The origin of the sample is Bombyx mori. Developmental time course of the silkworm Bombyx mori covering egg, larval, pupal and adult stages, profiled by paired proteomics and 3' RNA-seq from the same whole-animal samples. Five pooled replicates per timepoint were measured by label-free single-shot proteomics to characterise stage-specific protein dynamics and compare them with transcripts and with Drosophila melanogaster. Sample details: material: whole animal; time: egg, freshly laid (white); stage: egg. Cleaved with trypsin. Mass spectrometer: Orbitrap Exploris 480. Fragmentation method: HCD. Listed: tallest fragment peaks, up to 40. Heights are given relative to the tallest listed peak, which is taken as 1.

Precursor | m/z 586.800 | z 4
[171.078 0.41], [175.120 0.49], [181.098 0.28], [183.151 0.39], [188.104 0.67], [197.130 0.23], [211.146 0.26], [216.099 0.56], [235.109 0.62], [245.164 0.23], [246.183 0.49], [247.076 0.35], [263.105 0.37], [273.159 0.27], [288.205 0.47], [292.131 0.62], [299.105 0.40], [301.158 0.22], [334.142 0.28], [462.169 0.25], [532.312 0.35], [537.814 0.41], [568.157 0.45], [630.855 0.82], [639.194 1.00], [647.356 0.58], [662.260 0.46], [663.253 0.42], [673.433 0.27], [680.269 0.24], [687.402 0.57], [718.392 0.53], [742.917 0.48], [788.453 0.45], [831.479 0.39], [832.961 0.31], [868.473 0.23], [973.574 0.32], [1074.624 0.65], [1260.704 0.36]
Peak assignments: 188.104 = a(2) | 216.099 = b(2) | 235.109 = AY internal | 246.183 = y(2) | 247.076 = MD internal | 263.105 = DF internal | 292.131 = YQ internal | 334.142 = DFA internal | 462.169 = b(4) | 537.814 = y(9)++ | 630.855 = y(10)++ | 662.260 = b(6)-H2O | 663.253 = b(6)-NH3 | 673.433 = y(6) | 680.269 = b(6) | 687.402 = y(11)++ | 742.917 = y(12)-NH3++ | 788.453 = y(7) | 832.961 = y(13)++ | 868.473 = y(14)++ | 973.574 = y(8) | 1074.624 = y(9) | 1260.704 = y(10)
Top candidate: NTMDFAYQLWTK(+57.02)DGKEIVK, 0.85
PTMs: carbamidomethylation on K12
Molecular formula: C106H162N26O32S
Share of listed intensity explained: 59%
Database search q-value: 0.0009
Precursor neutral mass: 2343.171 Da
Residues whose order the peaks leave open: N1-T2, M3-D4, Y7-Q8, G14-I17, V18-K19